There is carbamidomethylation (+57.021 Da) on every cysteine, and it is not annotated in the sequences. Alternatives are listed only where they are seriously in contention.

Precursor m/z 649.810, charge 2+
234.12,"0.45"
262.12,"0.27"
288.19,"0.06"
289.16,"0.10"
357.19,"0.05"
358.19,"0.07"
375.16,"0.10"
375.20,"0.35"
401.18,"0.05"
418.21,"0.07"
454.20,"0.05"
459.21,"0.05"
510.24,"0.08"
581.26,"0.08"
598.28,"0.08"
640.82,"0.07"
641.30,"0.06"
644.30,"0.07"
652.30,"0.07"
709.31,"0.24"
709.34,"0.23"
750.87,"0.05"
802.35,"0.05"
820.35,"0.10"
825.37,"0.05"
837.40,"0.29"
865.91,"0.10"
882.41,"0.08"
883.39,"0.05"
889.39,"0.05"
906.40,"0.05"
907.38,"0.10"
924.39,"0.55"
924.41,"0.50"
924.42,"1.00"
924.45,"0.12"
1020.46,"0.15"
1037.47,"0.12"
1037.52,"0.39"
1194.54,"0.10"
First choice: NFISQGAYENR, probability 99%
Mods: none | Formula: C56H83N17O19 | Theoretical neutral mass: 1297.6051 Da | Bonds covered: 8 of 10 | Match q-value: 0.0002 | Source protein: Vacuolar proton pump subunit B (D915_004925, A0A4E0R6S5) | Protein positions: 449-459 | Taxon: Fasciola hepatica | Order taken from the database: N1-F2, N10-R11
Peak assignments:
234.12,"0.45" <a(2)>
262.12,"0.27" <b(2)>
288.19,"0.06" <?>
289.16,"0.10" <y(2)>
357.19,"0.05" <b(3)-H2O>
358.19,"0.07" <?>
375.16,"0.10" <?>
375.20,"0.35" <b(3)>
401.18,"0.05" <y(3)-NH3>
418.21,"0.07" <y(3)>
454.20,"0.05" <y(8)-NH3²⁺>
459.21,"0.05" <?>
510.24,"0.08" <y(9)-H2O²⁺>
581.26,"0.08" <y(4)>
598.28,"0.08" <?>
640.82,"0.07" <p-H2O²⁺>
641.30,"0.06" <p-NH3²⁺>
644.30,"0.07" <?>
652.30,"0.07" <y(5)>
709.31,"0.24" <?>
709.34,"0.23" <y(6)>
750.87,"0.05" <?>
802.35,"0.05" <?>
820.35,"0.10" <y(7)-NH3>
825.37,"0.05" <?>
837.40,"0.29" <y(7)>
865.91,"0.10" <?>
882.41,"0.08" <?>
883.39,"0.05" <?>
889.39,"0.05" <?>
906.40,"0.05" <y(8)-H2O>
907.38,"0.10" <y(8)-NH3>
924.39,"0.55" <?>
924.41,"0.50" <?>
924.42,"1.00" <y(8)>
924.45,"0.12" <?>
1020.46,"0.15" <y(9)-NH3>
1037.47,"0.12" <?>
1037.52,"0.39" <y(9)>
1194.54,"0.10" <?>

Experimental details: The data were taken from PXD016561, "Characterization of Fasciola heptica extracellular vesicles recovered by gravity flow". The sample analysed here came from Fasciola hepatica. Sample conditions: material: extracellular vesicles from excretory-secretory products; time: adult stage, 5 h culture; extract: gravity flow dialysis isolation. Enzymatic digestion was performed using trypsin.